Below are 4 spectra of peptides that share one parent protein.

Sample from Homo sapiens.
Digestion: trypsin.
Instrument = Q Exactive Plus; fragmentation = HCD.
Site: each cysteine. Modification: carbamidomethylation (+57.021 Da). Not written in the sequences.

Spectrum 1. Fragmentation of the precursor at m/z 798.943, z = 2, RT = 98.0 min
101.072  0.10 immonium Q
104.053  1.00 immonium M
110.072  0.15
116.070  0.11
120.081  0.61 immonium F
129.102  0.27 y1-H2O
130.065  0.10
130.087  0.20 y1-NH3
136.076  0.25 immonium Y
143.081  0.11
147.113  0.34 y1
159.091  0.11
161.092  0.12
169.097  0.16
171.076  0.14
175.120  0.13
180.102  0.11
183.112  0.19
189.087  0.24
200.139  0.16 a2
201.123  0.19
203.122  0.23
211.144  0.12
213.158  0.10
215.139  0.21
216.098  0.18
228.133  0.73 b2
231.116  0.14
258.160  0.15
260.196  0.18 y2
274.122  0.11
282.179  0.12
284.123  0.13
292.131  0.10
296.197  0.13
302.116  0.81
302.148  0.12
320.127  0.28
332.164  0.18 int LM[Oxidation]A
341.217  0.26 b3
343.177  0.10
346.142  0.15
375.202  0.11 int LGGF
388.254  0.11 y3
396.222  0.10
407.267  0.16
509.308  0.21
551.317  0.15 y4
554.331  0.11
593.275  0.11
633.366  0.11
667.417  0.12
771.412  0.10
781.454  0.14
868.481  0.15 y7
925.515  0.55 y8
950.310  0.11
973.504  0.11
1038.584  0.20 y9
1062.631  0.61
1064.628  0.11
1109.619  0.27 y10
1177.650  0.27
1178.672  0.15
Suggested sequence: LNLM[Oxidation]ALGGFLYQLK
Confidence: confident
Likely co-fragmented peptide: STMVDPAINLFFLK/2 at m/z 798.43, with 189.087 b2; 320.127 b3; 407.267 y3; 554.331 y4; 667.417 y5; 781.454 y6; 1062.631 y9; 1177.650 y10

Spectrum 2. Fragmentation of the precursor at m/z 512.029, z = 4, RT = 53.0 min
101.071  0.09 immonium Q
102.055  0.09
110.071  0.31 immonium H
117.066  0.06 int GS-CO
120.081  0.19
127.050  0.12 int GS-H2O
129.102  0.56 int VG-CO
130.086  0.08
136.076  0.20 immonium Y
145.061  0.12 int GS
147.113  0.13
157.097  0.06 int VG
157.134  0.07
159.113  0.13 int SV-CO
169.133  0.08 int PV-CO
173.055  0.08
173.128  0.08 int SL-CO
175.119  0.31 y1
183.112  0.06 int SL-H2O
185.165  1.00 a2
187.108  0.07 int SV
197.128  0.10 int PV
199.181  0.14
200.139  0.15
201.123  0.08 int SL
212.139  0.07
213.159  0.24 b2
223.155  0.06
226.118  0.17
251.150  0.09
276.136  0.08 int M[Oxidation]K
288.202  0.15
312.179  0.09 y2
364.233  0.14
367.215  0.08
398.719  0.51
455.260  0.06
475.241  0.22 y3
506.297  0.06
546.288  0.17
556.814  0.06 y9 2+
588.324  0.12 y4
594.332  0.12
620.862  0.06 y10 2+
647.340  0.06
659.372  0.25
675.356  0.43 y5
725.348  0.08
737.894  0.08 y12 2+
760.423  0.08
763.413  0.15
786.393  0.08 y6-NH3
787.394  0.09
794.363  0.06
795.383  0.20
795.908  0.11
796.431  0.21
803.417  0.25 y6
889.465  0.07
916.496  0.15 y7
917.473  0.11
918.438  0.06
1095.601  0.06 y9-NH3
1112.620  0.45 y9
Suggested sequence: LVGSVDSM[Oxidation]KPVLQSLYHR
Confidence: confident

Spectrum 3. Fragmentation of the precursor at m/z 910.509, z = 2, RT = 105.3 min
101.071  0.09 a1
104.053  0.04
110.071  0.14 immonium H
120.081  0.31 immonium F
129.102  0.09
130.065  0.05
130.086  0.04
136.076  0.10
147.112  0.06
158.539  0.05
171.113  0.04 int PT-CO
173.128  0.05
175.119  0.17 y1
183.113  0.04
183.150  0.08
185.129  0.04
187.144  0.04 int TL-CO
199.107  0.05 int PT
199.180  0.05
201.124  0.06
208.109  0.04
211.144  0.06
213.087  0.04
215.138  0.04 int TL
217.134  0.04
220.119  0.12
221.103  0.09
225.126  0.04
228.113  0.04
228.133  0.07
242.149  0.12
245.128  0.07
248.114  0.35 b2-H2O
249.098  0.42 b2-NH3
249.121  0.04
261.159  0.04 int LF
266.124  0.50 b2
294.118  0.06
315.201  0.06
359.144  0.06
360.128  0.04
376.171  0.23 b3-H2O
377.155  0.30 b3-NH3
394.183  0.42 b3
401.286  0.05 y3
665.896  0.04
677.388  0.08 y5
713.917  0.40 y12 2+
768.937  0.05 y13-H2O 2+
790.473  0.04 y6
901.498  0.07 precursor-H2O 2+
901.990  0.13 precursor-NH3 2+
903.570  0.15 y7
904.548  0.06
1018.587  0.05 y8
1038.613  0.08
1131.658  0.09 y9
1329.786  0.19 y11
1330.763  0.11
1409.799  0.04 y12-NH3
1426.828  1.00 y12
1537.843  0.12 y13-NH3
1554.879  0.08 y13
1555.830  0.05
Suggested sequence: QHQPPTLDLLFELLR
Confidence: confident

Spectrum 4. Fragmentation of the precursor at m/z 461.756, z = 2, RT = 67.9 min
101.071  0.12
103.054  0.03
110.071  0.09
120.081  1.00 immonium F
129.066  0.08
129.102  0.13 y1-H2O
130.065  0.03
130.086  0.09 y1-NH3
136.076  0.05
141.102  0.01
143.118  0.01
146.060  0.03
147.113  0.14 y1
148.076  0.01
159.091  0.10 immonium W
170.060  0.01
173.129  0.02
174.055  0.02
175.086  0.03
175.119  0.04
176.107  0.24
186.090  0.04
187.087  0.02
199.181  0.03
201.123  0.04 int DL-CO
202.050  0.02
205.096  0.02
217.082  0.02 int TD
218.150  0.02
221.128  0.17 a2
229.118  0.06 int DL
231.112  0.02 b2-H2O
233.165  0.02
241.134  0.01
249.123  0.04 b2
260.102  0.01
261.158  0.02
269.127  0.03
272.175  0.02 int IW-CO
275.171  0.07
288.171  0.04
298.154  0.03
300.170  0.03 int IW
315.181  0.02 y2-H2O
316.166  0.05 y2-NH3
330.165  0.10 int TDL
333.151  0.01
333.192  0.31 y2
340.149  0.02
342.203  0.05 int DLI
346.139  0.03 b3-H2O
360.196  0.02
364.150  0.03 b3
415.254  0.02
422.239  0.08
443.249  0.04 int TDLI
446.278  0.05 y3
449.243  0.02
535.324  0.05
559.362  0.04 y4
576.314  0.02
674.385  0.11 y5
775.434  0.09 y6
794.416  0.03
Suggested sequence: FTDLIWK
Confidence: confident

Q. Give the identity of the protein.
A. Brefeldin A-inhibited guanine nucleotide-exchange protein 3 (ARFGEF3, Q5TH69).